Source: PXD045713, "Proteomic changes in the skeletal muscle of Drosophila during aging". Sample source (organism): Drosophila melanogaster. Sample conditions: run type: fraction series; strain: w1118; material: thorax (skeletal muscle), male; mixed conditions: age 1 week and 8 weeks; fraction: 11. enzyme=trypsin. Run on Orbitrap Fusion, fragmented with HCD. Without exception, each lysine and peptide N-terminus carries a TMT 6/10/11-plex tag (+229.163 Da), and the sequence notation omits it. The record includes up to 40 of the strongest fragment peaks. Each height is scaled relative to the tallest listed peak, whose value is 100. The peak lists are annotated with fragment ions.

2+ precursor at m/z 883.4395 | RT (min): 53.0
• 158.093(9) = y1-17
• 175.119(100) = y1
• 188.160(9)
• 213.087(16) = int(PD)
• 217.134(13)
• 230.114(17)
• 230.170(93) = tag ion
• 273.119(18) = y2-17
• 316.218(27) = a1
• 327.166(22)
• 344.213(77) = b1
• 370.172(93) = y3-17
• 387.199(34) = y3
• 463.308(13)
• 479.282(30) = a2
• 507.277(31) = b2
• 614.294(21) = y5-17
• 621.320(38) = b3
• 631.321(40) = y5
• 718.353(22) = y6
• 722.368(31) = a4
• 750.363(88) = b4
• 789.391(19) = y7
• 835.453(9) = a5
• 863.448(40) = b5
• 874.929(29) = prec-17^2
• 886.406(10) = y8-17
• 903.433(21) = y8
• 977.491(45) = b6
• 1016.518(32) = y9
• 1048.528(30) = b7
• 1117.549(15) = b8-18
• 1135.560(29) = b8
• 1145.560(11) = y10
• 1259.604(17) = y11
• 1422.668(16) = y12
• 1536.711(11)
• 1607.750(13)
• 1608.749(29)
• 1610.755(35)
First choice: NYNELNASPFPDR
Chance of being right: 99%
Lower-ranked matches: none
PTMs: only the fixed ones | Mass error: +0.6 ppm | Explained intensity: 87% | Backbone bonds with an ion: 10 of 12 | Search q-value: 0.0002 | Measured neutral mass: 1764.864 Da | Order not shown by the fragments: P9-F10, P11-D12